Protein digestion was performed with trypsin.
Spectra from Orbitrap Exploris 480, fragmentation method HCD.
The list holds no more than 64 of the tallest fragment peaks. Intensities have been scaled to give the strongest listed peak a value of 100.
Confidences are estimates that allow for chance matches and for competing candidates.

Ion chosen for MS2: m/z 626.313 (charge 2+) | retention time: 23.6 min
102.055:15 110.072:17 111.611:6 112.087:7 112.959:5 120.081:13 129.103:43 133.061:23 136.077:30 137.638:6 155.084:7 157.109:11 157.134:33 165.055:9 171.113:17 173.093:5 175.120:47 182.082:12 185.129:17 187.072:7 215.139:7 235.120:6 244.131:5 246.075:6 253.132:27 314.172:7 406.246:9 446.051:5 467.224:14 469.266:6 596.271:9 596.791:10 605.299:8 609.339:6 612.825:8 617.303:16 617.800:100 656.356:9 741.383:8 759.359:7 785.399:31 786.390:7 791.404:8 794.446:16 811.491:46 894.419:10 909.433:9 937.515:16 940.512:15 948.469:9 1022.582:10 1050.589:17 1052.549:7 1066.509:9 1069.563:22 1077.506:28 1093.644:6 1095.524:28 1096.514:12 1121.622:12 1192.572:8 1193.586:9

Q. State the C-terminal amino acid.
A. Arginine, i.e. R.

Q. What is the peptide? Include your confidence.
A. RWALEEYER - 99%

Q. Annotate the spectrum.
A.
mz,ion
102.055,Imm-E
112.087,Imm-R-NH3
136.077,Imm-Y
157.109,y1-H2O
175.120,y1
314.172,ALE internal
467.224,y3
596.271,y4
617.303,prec-H2O++
617.800,prec-NH3++
656.356,b5
785.399,b6
909.433,y7
948.469,b7
1077.506,b8
1095.524,y8

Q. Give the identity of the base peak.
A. m/z 617.800 is prec-NH3++: the whole peptide after loss of ammonia.

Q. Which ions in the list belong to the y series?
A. y1, y3, y4, y7 and y8.

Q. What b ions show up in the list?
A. b5, b6, b7 and b8.